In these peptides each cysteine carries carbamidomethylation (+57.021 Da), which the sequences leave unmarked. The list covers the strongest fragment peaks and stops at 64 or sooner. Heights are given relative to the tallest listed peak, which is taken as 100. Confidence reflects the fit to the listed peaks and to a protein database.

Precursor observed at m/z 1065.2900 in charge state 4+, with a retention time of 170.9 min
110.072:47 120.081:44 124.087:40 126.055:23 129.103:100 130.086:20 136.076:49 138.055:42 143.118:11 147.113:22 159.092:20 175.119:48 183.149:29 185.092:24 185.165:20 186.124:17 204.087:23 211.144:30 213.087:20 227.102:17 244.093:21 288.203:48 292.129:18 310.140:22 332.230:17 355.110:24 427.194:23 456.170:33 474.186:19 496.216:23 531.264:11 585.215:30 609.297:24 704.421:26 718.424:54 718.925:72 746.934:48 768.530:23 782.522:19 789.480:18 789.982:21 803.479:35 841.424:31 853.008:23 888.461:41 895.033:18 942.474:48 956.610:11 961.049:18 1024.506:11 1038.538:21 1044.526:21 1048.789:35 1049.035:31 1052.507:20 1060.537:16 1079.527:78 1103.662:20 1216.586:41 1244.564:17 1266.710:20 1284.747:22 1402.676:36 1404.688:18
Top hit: RGILTLKYPMEHGIITNWDDMEKIWHHTFYNELR as its M+1 isotope, probability 60%; another sequence or form, probability 40%
Assignments: 175.12 is y1, 288.20 is y2, 841.42 is y6, 942.47 is y7, 1079.53 is y8, 1216.59 is y9, 1402.68 is y10, 782.52 is b7, 531.26 is y8-H2O 2+, 1060.54 is prec-H2O 4+, 110.07 is imm H, 120.08 is imm F, 136.08 is imm Y, 159.09 is imm W

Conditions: Sampled organism(s): Homo sapiens. Recorded for this sample: material: primary fibroblasts; treatment: untreated control; extract: cytoplasmic fraction; method: LC-MS/MS data-dependent, Q Exactive, label-free. Enzymatic digestion was performed using trypsin. Note that fragmentation was by HCD.